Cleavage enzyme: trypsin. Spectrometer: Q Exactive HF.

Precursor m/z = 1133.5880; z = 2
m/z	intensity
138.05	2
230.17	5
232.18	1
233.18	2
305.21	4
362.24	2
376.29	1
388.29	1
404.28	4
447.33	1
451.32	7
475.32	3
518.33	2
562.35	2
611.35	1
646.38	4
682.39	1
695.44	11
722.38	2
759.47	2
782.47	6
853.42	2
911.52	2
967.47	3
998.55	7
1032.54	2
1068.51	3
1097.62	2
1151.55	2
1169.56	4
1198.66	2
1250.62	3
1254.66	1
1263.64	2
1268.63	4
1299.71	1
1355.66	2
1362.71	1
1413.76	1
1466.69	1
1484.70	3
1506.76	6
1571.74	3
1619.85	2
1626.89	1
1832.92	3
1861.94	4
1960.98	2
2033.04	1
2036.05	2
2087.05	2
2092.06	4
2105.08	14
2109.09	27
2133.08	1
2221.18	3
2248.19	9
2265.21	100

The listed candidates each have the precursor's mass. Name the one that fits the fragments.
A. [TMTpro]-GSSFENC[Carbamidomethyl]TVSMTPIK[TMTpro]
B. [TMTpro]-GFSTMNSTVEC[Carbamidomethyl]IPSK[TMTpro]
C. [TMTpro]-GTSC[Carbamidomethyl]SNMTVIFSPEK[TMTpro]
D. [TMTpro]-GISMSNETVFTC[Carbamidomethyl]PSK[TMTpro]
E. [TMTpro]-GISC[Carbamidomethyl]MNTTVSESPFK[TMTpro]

It's E: [TMTpro]-GISC[Carbamidomethyl]MNTTVSESPFK[TMTpro]. The matched b and y ions number 2 for A, 2 for B, 4 for C, 4 for D and 21 for E.

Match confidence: 99%
Ion assignments:
451.32,y1
695.44,y3
782.47,y4
911.52,y5
998.55,y6
1097.62,y7
1198.66,y8
1299.71,y9
1413.76,y10
362.24,b1
475.32,b2
562.35,b3
722.38,b4
853.42,b5
967.47,b6
1068.51,b7
1169.56,b8
1268.63,b9
1355.66,b10
1484.70,b11
1571.74,b12
1151.55,b8-H2O
1250.62,b9-H2O
1466.69,b11-H2O
447.33,a2
305.21,whole tag